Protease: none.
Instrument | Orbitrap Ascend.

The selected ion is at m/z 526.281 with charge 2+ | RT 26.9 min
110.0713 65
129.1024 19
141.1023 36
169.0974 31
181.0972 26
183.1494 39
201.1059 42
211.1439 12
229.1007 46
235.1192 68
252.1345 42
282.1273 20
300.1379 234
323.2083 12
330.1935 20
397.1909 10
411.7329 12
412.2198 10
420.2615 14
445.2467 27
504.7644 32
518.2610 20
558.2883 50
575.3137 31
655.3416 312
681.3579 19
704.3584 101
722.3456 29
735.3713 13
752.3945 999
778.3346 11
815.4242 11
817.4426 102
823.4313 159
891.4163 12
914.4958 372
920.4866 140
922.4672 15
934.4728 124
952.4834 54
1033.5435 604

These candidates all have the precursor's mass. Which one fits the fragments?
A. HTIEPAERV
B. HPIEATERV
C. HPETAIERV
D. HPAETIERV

B, i.e. HPIEATERV.

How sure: very strong
Peak labels: imm H 110.0713; b2+ 235.1192; b3-H2O+ 330.1935; y5-NH3+ 558.2883; y5+ 575.3137; y6+ 704.3584; y7+ 817.4426; y8+ 914.4958; b8+ 934.4728